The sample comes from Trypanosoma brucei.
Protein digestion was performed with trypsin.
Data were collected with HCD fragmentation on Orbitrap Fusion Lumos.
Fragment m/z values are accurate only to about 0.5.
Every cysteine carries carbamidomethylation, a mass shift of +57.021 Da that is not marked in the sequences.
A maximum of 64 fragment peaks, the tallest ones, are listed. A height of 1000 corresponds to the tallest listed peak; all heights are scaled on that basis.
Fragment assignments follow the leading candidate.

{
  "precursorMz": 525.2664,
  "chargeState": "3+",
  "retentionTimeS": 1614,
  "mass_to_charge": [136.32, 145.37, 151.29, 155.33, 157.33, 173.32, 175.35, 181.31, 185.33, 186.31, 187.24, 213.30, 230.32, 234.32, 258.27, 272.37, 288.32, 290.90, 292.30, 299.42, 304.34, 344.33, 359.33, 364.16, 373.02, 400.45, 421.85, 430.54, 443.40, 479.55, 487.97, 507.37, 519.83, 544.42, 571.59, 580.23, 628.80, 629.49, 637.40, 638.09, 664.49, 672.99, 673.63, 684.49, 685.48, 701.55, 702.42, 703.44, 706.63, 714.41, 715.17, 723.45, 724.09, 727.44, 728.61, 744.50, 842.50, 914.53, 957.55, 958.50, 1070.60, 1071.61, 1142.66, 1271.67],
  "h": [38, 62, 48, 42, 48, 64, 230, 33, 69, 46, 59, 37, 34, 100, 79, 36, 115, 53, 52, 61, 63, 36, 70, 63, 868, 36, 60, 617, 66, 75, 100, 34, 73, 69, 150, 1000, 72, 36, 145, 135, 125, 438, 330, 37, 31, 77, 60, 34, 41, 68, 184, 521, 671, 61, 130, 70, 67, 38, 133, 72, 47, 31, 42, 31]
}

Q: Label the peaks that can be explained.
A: 175.35 y1 +R | 304.34 y2 +E | 744.50 y5 +FHR | 373.02 y5^2 | 430.54 y6^2 +D | 487.97 y7^2 +D | 544.42 y8^2 +L | 580.23 y9^2 +A | 637.40 y10^2 +D | 672.99 y11^2 +A | 723.45 y12^2 +T | 230.32 b2 +KT | 151.29 b3^2 +A | 727.44 y5-NH3 | 957.55 y7-NH3 | 571.59 y9-NH3^2 | 715.17 b7 or y12-NH3^2 | 958.50 y7-NH3+i

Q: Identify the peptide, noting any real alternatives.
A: KTADALDDFHRER
Chance of being right: 99%

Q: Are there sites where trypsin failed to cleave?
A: Total missed: 2 (after K1 and R11).